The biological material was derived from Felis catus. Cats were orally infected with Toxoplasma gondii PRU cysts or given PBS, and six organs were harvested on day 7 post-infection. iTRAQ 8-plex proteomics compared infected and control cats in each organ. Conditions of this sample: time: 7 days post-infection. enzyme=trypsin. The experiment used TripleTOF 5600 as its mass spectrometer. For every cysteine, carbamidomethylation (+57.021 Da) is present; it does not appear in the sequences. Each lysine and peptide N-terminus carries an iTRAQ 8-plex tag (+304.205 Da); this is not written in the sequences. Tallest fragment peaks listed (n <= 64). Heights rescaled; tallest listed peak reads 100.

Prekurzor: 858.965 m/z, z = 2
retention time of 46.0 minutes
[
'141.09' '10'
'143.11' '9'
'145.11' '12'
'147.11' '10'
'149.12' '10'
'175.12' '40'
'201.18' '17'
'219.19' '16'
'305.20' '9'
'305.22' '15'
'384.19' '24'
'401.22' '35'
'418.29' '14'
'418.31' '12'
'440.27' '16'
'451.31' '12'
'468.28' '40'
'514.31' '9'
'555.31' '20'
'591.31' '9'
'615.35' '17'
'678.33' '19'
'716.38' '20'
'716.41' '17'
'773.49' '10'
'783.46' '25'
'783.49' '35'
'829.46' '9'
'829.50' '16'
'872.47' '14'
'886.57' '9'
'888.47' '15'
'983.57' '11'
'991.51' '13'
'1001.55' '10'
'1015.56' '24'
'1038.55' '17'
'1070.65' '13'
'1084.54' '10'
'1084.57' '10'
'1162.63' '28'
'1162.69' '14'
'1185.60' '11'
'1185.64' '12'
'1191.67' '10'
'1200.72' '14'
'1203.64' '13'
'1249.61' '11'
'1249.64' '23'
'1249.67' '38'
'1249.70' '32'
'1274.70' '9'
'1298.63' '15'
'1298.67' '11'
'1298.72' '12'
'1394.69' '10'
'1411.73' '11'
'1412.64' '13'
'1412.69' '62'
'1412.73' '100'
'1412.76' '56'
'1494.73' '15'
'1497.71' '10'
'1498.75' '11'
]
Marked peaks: y1 (175.12), y3 (401.22), y5 (615.35), y6 (716.38), y7 (829.46), y8 (1015.56), y9 (1162.63), y10 (1249.67), b1 (468.28), b2 (555.31), b4 (888.47), b5 (1001.55), b7 (1203.64), y3-NH3 (384.19), b6-H2O (1084.57), b7-H2O (1185.64), b8-H2O (1298.72), a1 (440.27)
Hits:
1. YSFWLTTIPER (very high)
Modified residues: only the fixed ones; Calculated mass: 1715.9190 Da; Share of listed intensity explained: 32%; Protein: Collagen IV NC1 domain-containing protein (COL4A2, A0ABI7WGK8); Organism: Felis catus; Measured neutral mass: 1715.915 Da; Residues whose order the peaks leave open: P9-E10